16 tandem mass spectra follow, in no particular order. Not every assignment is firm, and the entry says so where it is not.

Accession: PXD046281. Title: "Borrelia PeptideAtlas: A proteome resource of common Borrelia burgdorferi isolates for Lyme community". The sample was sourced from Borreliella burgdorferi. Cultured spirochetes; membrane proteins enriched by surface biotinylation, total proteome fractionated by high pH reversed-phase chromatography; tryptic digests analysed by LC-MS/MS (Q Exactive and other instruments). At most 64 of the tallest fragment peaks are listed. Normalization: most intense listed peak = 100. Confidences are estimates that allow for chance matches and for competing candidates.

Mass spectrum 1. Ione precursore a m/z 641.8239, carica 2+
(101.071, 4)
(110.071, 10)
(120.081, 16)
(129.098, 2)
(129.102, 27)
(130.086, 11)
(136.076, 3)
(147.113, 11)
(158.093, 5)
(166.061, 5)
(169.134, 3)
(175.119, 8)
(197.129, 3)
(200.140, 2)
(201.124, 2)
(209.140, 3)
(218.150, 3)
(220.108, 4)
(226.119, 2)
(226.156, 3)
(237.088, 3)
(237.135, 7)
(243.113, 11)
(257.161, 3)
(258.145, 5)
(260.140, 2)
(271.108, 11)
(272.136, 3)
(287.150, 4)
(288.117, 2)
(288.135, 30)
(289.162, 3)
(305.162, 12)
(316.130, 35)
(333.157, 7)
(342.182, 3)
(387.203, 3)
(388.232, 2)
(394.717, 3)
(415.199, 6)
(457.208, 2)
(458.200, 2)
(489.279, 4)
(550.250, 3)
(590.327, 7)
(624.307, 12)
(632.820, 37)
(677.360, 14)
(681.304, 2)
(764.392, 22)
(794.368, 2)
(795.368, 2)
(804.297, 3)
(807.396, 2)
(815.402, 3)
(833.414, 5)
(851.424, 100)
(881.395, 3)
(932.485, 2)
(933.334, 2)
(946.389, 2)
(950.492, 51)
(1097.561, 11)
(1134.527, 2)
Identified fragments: no assignments
Leading candidate: unknown
Observed mass: 1281.633 Da

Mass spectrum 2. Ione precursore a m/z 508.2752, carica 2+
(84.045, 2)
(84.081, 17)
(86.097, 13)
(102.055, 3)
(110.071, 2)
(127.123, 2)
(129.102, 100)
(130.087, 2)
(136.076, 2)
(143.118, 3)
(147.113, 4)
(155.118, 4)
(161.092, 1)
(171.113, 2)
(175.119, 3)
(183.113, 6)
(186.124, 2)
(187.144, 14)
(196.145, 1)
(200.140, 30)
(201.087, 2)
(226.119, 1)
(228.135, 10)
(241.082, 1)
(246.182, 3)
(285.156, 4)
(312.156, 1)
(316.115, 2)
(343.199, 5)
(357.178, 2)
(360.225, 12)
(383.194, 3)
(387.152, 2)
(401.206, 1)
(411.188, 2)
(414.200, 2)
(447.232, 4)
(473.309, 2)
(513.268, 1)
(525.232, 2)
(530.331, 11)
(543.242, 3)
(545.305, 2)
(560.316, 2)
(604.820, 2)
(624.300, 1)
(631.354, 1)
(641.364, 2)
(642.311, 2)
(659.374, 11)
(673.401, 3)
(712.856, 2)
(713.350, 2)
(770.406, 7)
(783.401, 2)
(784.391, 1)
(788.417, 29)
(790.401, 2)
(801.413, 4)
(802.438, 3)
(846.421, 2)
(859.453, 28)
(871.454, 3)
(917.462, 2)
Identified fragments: no assignments
Leading candidate: unknown
Observed mass: 1014.536 Da

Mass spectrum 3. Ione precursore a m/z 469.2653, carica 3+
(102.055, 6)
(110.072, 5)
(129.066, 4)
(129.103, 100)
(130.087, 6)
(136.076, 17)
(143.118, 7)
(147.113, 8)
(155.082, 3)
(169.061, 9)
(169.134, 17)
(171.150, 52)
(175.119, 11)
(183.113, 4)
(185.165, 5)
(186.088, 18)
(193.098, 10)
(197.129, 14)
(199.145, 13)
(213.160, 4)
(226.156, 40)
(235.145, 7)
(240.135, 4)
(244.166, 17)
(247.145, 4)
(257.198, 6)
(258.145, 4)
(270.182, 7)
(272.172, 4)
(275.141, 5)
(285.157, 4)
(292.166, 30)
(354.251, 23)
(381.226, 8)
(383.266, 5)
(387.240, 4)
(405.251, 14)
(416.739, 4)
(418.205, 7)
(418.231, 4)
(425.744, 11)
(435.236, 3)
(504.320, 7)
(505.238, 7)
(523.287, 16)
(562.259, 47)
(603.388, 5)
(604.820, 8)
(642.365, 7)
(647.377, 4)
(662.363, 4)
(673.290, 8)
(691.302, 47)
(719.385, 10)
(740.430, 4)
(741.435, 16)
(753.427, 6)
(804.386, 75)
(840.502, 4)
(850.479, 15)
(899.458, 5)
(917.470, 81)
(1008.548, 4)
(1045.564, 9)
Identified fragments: immonium Y at 136.08; b(8)++ at 523.29; b(5)-H2O+ at 673.29; b(5)+ at 691.30; b(6)+ at 804.39; b(7)-H2O+ at 899.46; b(7)+ at 917.47; b(8)+ at 1045.56
Leading candidate: (+42.01)-N(+0.98)IAYWLLKKVD [0.75]
Observed mass: 1404.774 Da

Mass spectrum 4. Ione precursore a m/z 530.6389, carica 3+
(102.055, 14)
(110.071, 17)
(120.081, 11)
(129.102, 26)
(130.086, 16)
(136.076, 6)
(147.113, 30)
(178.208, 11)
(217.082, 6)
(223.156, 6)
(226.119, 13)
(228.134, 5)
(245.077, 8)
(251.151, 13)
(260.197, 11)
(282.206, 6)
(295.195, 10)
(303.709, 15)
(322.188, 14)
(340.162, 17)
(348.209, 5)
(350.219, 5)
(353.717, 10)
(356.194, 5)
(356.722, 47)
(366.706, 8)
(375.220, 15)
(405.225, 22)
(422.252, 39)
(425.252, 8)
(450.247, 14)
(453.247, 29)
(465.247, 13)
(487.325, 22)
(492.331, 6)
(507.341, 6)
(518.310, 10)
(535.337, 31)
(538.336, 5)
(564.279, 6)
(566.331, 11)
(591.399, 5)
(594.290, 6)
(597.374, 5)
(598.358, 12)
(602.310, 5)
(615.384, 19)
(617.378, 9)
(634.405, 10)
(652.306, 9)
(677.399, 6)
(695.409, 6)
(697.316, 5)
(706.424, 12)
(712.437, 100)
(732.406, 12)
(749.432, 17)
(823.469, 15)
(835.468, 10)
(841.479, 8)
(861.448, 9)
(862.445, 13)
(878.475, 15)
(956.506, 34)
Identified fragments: immonium E at 102.06; immonium H at 110.07; y(1)-H2O+ at 129.10; y(1)-NH3+ at 130.09; y(1)+ at 147.11; y(2)+ at 260.20; PQN internal at 340.16; y(6)-NH3++ at 348.21; HLV internal at 350.22; QNL internal at 356.19; y(6)++ at 356.72; PQNL internal at 453.25; HLVD internal at 465.25; y(4)+ at 487.33; PQNLI internal at 566.33; y(5)-NH3+ at 598.36; y(5)+ at 615.38; y(6)-NH3+ at 695.41; y(6)+ at 712.44; y(7)-H2O+ at 823.47; y(7)+ at 841.48; y(8)+ at 956.51
Leading candidate: (+42.01)-LKHLVDEPQNLIK at M+1 [0.99]
Molecular formula: C72H121N19O21
Observed mass: 1588.895 Da (M+1 peak)
Order not shown by the fragments: L1-V5, N10-L11

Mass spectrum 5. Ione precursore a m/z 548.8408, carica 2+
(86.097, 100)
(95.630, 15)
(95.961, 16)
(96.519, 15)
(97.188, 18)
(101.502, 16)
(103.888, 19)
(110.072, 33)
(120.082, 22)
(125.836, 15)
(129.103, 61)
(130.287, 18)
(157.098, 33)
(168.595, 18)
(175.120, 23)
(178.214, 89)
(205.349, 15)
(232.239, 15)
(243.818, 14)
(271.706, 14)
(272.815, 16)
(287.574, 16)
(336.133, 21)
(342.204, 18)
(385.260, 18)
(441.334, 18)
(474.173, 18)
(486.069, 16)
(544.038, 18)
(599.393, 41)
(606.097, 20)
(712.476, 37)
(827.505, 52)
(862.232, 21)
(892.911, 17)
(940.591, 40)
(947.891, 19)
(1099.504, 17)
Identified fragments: immonium L/I at 86.10; y(1)+ at 175.12; IDL internal at 342.20; y(3)+ at 385.26; y(5)+ at 599.39; y(6)+ at 712.48; y(7)+ at 827.51; y(8)+ at 940.59
Leading candidate: (+42.01)-IIDLTLPIR at M+1 [0.90]
Molecular formula: C51H90N12O14
Observed mass: 1095.667 Da (M+1 peak)
Order not shown by the fragments: T5-L6, P7-I8

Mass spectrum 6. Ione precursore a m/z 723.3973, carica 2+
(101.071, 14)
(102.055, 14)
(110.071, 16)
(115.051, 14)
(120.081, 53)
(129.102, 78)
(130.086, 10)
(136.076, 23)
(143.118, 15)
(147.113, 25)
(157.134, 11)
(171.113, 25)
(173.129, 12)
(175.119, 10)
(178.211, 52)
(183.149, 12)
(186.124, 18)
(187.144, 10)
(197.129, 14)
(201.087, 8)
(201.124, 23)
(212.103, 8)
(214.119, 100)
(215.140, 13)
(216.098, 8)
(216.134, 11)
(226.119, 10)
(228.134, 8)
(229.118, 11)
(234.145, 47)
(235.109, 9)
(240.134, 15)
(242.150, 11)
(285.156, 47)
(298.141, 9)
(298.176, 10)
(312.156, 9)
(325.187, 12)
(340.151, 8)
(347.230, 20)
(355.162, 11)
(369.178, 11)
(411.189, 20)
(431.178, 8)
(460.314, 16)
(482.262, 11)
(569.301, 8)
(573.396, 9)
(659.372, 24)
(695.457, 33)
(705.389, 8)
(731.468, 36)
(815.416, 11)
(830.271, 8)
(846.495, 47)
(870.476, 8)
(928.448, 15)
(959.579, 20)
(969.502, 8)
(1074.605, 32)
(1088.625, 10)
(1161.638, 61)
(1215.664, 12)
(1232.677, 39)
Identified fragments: y(1)-H2O+ at 129.10; y(1)-NH3+ at 130.09; y(1)+ at 147.11; y(2)-H2O+ at 216.13; y(2)+ at 234.15; y(3)+ at 347.23; SDLD internal at 431.18; y(4)+ at 460.31; y(5)+ at 573.40; y(7)+ at 731.47; y(8)+ at 846.50; y(9)+ at 959.58; y(10)+ at 1074.61; y(11)+ at 1161.64; y(12)+ at 1232.68
Leading candidate: (+42.01)-AVASDLDGTLLLSK at M+1 [0.99]
Molecular formula: C63H109N15O23
Observed mass: 1444.780 Da (M+1 peak)
Order not shown by the fragments: A1-V2, G8-T9

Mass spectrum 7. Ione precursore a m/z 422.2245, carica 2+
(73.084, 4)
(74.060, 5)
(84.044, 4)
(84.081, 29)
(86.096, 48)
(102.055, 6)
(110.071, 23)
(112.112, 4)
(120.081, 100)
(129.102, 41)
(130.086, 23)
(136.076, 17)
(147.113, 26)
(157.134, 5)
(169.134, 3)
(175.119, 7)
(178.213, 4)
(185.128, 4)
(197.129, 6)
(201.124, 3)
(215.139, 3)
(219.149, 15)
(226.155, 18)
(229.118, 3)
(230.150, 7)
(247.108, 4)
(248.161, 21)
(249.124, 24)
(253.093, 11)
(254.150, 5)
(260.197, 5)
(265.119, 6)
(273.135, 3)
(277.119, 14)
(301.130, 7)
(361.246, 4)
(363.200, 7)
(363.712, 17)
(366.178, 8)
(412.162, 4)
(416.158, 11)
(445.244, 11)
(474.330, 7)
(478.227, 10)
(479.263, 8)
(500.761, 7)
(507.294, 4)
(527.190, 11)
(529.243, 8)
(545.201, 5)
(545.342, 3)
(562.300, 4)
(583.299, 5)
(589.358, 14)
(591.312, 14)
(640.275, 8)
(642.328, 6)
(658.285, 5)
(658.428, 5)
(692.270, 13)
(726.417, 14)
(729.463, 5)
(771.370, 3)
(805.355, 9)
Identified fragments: no assignments
Leading candidate: unidentified
Observed mass: 842.434 Da

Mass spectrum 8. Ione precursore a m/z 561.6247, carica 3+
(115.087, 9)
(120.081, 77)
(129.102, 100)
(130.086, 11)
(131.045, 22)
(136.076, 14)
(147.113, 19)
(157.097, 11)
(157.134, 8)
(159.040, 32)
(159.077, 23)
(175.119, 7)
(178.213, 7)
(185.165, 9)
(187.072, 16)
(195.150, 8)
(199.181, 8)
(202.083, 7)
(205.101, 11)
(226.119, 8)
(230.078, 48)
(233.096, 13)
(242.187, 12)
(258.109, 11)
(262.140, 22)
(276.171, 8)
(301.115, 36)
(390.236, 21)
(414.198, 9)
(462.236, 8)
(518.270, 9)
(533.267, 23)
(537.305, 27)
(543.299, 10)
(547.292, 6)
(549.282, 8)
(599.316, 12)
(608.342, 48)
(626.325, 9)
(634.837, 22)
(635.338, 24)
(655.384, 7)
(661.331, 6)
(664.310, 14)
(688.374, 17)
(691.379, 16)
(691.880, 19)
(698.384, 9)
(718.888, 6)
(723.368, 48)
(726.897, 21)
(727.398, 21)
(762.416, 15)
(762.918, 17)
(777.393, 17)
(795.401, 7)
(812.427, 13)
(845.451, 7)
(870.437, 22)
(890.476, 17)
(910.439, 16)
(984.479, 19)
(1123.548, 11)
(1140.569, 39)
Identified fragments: immonium F at 120.08; y(1)-H2O+ at 129.10; y(1)-NH3+ at 130.09; y(1)+ at 147.11; GV internal at 157.10; DA-CO internal at 159.08; DA internal at 187.07; LK internal at 242.19; y(2)+ at 262.14; FK internal at 276.17; y(3)+ at 390.24; DAFK internal at 462.24; y(4)+ at 537.31; y(5)+ at 608.34; y(11)-NH3++ at 626.33; y(11)++ at 634.84; y(11)++ isotope at 635.34; y(12)++ at 691.38; y(12)++ isotope at 691.88; y(6)+ at 723.37; y(13)++ at 726.90; y(13)++ isotope at 727.40; y(14)++ at 762.42; y(14)++ isotope at 762.92; y(7)+ at 870.44; y(8)+ at 984.48; y(10)-NH3+ at 1123.55; y(10)+ at 1140.57
Leading candidate: (+42.01)-DAALKGVNFDAFKDK at M+2 [0.99]
Molecular formula: C76H117N19O24
Observed mass: 1681.852 Da (M+2 peak)
Order not shown by the fragments: G6-V7

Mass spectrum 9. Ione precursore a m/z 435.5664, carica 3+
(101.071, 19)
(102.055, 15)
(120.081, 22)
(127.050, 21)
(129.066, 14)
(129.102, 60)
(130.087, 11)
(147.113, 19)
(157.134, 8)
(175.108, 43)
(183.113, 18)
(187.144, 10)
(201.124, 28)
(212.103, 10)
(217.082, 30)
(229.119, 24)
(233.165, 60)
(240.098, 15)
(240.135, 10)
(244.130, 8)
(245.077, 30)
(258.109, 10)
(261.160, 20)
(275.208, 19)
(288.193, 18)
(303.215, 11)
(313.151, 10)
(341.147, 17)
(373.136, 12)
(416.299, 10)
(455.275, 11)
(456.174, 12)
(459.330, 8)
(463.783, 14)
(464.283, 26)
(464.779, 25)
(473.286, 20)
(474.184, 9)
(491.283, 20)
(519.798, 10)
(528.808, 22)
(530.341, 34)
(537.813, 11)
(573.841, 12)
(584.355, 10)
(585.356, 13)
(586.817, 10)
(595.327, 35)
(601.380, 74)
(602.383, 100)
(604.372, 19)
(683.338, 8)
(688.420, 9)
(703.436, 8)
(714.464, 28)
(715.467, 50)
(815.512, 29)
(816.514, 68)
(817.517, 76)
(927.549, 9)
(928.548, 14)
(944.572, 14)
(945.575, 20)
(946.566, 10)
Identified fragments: immonium Q at 101.07; y(1)-H2O+ at 129.10; y(1)-NH3+ at 130.09; y(1)+ at 147.11; b(2)+ at 217.08; y(2)+ at 275.21; y(5)-NH3+ at 585.36; y(10)-NH3++ at 586.82; y(10)++ at 595.33; y(5)+ at 602.38; y(6)+ at 715.47
Leading candidate: N(+0.98)TQNMLDLVKK [0.95]
Molecular formula: C55H97N15O19S
Mass error: -2.5 ppm
Observed mass: 1303.677 Da
Order not shown by the fragments: Q3-M5, D7-V9

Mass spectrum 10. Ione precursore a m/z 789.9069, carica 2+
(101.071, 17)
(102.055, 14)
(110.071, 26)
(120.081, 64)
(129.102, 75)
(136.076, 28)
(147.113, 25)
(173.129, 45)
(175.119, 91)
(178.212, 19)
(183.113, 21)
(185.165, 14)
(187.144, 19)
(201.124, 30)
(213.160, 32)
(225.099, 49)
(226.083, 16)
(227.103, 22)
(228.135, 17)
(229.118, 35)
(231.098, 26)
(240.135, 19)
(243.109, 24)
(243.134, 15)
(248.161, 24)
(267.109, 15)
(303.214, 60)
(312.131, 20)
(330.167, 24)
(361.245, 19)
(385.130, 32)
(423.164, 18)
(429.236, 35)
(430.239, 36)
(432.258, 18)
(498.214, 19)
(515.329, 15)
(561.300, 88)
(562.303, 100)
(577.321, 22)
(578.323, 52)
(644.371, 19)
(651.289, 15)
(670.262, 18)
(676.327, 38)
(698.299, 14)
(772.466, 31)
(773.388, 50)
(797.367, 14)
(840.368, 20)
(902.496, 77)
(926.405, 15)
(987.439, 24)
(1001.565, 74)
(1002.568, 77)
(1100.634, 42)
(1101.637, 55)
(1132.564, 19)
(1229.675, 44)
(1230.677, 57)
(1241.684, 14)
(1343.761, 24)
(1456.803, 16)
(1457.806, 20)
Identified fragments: no assignments
Leading candidate: unknown
Observed mass: 1577.799 Da

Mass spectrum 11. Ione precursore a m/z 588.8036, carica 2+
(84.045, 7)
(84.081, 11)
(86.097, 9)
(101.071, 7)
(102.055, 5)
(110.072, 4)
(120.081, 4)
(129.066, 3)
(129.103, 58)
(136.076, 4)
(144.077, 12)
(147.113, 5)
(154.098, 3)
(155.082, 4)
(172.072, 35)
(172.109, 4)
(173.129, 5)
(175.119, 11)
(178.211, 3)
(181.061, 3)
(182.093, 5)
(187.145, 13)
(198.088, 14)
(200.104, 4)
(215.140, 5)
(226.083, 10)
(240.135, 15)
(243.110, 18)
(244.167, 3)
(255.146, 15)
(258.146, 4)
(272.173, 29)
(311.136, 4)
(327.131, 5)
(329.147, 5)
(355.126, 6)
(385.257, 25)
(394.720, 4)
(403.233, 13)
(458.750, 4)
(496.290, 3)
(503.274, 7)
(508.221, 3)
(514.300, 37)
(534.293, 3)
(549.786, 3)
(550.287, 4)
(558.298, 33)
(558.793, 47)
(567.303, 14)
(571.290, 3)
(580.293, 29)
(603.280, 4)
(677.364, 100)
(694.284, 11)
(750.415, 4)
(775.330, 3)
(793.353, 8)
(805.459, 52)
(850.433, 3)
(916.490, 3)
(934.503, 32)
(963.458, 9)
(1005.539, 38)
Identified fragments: immonium E-H2O at 84.05; immonium K-NH3 at 84.08; immonium L/I at 86.10; immonium E at 102.06; immonium Y at 136.08; y(1)+ at 175.12; EK-H2O internal at 240.14; y(2)-NH3+ at 255.15; EK internal at 258.15; y(2)+ at 272.17; y(3)+ at 385.26; y(6)-NH3++ at 394.72; y(6)++ at 403.23; y(7)-H2O++ at 458.75; y(4)-H2O+ at 496.29; y(8)++ at 503.27; y(4)+ at 514.30; KYEI internal at 534.29; y(5)+ at 677.36; y(6)+ at 805.46; y(7)-H2O+ at 916.49; y(7)+ at 934.50; y(8)+ at 1005.54
Leading candidate: (+42.01)-Q(+0.98)AEKYEIPR [0.65]; alternatively (+42.01)-QAEKYEIPR at M+1 [0.25]
Either deamidation, or the instrument picked a heavier isotope.
Observed mass: 1175.593 Da

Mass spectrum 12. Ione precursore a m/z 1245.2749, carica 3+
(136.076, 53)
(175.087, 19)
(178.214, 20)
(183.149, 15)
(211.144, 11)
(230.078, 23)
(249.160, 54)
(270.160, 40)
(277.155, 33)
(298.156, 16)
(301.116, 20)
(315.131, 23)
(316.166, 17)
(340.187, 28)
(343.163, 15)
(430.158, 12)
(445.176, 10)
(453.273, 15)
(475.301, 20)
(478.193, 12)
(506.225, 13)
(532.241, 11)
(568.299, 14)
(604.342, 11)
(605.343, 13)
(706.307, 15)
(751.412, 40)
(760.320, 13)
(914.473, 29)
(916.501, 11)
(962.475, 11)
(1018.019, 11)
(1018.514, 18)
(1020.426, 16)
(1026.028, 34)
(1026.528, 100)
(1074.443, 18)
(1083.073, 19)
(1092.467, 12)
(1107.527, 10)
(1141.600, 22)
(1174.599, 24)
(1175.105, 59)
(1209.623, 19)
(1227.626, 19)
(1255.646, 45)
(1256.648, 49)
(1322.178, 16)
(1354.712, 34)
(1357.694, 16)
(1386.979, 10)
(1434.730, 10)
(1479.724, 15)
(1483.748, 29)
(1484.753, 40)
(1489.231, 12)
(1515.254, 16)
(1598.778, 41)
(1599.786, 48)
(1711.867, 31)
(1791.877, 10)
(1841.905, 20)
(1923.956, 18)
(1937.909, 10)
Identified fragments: immonium Y at 136.08; IP-CO internal at 183.15; IP internal at 211.14; ND internal at 230.08; a(2)+ at 249.16; b(2)+ at 277.16; NDA internal at 301.12; EAN internal at 315.13; IW(+15.99) internal at 316.17; PLE internal at 340.19; LND internal at 343.16; NDAE internal at 430.16; IPLE internal at 453.27; y(4)+ at 475.30; NEAY internal at 478.19; b(4)+ at 506.23; PLEID internal at 568.30; y(5)+ at 604.34; y(5)+ isotope at 605.34; b(6)+ at 706.31; y(6)+ at 751.41; b(7)-NH3+ at 760.32; y(7)+ at 914.47; b(9)+ at 1020.43; y(17)++ at 1026.03; y(17)++ isotope at 1026.53; b(10)-NH3+ at 1074.44; y(9)+ at 1141.60; y(19)-H2O++ at 1174.60; y(19)-H2O++ isotope at 1175.11; y(10)+ at 1255.65; y(10)+ isotope at 1256.65; y(11)+ at 1354.71; y(12)+ at 1483.75; y(12)+ isotope at 1484.75; y(13)+ at 1598.78; y(13)+ isotope at 1599.79; y(14)+ at 1711.87
Leading candidate: YLNDAEANEAYIW(+15.99)IPLEIDEVNNLYFEATRK at M+1 [0.75]; alternatively YLNDAEANEAYIW(+15.99)IPLEIDEVN(+0.98)NLYFEATRK [0.15]
Either deamidation, or the instrument picked a heavier isotope.
Observed mass: 3732.803 Da (M+1 peak)

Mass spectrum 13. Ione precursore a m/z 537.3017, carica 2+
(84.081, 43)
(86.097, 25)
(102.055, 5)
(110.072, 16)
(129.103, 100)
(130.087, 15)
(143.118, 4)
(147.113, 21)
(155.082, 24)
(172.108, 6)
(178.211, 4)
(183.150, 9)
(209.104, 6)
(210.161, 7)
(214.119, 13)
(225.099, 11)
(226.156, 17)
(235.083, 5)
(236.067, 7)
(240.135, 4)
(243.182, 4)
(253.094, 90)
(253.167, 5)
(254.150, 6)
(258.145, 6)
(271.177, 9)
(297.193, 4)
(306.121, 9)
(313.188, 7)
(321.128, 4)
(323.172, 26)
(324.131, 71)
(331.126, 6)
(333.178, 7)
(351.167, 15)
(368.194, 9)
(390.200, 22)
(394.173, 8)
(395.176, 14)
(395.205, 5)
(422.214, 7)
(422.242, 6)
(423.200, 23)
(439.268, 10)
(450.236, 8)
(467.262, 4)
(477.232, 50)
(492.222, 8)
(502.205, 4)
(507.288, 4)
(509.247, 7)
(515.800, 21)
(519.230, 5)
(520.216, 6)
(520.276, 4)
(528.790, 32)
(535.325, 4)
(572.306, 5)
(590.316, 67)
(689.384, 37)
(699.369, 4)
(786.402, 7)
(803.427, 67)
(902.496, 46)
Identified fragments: no assignments
Leading candidate: not identified
Observed mass: 1072.589 Da

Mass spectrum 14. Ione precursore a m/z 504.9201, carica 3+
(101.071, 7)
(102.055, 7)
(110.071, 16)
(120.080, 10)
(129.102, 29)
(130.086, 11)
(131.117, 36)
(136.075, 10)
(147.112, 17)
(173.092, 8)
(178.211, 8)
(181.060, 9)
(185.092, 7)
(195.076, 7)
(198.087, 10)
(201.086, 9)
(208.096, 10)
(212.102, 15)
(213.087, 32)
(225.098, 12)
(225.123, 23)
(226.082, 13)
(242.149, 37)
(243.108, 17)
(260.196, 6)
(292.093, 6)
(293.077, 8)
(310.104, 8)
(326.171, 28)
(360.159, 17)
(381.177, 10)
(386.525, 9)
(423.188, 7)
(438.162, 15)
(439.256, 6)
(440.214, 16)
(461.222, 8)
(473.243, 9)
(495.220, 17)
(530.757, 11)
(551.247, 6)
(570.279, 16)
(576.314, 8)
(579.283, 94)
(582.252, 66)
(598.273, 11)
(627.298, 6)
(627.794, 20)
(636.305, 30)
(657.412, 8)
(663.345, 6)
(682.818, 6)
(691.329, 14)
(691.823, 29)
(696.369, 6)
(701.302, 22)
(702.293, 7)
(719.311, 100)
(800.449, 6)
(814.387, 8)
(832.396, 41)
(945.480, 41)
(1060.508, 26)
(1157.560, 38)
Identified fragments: no assignments
Leading candidate: no peptide assigned
Observed mass: 1511.738 Da

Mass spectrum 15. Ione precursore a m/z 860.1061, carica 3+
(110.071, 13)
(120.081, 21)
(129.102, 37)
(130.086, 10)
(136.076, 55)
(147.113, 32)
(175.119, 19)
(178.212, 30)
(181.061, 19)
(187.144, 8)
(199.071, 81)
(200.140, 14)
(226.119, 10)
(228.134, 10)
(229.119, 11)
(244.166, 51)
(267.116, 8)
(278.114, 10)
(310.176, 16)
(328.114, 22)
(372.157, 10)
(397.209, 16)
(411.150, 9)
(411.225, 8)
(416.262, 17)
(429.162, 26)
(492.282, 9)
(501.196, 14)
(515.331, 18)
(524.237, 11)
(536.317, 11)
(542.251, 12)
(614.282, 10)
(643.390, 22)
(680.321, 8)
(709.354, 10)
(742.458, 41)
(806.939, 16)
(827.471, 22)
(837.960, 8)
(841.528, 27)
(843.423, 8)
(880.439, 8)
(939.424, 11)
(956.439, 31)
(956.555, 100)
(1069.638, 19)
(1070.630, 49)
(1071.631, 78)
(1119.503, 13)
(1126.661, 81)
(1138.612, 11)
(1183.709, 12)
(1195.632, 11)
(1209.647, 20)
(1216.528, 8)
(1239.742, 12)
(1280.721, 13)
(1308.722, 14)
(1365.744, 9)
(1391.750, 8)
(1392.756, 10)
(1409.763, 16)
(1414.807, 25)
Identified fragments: no assignments
Leading candidate: none found
Observed mass: 2577.296 Da

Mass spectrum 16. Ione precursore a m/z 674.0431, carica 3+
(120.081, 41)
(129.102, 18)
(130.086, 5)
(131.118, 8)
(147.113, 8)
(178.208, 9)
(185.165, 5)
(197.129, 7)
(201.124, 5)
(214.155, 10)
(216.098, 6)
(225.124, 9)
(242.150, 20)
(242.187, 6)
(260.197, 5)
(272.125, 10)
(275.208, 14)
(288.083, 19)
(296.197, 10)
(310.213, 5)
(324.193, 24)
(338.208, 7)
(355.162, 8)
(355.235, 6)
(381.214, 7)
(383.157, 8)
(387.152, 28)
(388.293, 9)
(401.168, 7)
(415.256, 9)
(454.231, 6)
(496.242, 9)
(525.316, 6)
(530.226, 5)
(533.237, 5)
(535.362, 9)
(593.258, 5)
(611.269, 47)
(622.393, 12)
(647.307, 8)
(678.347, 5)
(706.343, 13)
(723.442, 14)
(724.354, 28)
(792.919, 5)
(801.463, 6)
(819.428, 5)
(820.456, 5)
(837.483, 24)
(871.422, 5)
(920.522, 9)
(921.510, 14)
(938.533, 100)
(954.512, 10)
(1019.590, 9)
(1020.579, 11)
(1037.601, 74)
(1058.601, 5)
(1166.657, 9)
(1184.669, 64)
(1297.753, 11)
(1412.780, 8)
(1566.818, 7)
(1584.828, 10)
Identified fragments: no assignments
Leading candidate: unidentified
Observed mass: 2019.107 Da